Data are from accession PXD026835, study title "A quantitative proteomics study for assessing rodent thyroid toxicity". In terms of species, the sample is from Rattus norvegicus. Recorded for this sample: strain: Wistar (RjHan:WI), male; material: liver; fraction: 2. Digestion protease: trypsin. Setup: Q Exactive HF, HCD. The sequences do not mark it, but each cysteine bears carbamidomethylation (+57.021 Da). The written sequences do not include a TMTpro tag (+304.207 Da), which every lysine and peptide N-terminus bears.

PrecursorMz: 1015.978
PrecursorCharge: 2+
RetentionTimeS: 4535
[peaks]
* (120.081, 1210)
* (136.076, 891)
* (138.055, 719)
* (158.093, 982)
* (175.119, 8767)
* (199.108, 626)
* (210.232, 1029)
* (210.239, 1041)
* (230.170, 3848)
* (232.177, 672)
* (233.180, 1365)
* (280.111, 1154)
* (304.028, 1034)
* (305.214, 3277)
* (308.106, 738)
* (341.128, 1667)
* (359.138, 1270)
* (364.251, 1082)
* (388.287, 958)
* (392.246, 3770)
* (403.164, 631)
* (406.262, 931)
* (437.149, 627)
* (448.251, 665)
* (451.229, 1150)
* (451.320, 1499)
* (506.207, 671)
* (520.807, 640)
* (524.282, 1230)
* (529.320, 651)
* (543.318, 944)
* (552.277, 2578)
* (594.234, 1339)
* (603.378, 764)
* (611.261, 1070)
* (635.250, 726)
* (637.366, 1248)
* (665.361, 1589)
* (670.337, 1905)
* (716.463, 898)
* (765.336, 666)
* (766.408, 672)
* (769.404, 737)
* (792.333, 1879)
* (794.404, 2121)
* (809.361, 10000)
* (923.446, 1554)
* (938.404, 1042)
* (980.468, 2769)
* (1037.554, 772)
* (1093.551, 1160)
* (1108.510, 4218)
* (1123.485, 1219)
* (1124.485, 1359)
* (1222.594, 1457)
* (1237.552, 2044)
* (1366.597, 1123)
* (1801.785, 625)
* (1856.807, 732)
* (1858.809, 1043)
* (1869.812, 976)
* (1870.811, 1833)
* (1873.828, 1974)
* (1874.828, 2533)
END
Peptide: SCLEEGLEPTCFER
P(correct): 0.99
PTMs: only the fixed ones
Molecular formula: C79[13C]7H136N20[15N]2O30S2
Monoisotopic mass: 2029.9410 Da
Protein match: Flavin-containing monooxygenase 3 (Fmo3, Q9EQ76)
Observed mass: 2029.941 Da
Residues whose order the peaks leave open: P9-T10, F12-E13
Marked peaks:
175.119: y1
451.229: y3
611.261: y4
809.361: y6
938.404: y7
1108.510: y9
1237.552: y10
1366.597: y11
392.246: b1
552.277: b2
665.361: b3
794.404: b4
923.446: b5
980.468: b6
1093.551: b7
1222.594: b8
158.093: y1-NH3
594.234: y4-NH3
792.333: y6-NH3
364.251: a1
524.282: a2
637.366: a3
766.408: a4
199.108: int. PT
280.111: int. CF-CO
308.106: int. CF
341.128: int. PTC-H2O
359.138: int. PTC
403.164: int. CLE
437.149: int. CFE
506.207: int. PTCF
635.250: int. PTCFE
120.081: immonium F
305.214: tag ion